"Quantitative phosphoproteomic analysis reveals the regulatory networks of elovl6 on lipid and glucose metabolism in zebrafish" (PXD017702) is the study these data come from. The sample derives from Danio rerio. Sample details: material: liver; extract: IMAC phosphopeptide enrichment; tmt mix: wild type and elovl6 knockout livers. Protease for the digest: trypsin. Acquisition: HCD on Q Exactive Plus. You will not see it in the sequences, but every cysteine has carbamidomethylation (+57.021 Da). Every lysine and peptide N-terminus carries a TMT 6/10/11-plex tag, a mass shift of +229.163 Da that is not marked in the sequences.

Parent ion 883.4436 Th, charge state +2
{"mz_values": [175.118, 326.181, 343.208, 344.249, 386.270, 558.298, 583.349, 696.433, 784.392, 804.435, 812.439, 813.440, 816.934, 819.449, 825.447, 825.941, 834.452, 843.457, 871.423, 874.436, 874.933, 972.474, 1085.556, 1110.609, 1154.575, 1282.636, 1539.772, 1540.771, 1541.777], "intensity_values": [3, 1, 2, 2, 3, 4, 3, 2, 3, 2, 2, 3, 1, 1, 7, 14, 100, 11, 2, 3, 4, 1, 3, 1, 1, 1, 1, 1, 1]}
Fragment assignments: 175.118: y1, 343.208: y3, 558.298: y5, 784.392: y7, 871.423: y8, 972.474: y9, 1085.556: y10, 386.270: b1, 326.181: y3-NH3, 1154.575: y11-H3PO4, 1282.636: y12-H3PO4, 583.349: b3-H3PO4, 696.433: b4-H3PO4, 1110.609: b8-H3PO4, 834.452: precursor-H3PO4 2+, 874.436: precursor-H2O 2+, 874.933: precursor-NH3 2+
Top candidate: RQS(+79.97)LTSPESQPAR
Probability correct: 0.99
Modified residues: phosphorylation on S3; Formula: C67[13C]4H122N22[15N]O27P; Monoisotopic mass: 1764.8723 Da; Bonds covered: 8 of 12; Species: Danio rerio; Measured neutral mass: 1764.873 Da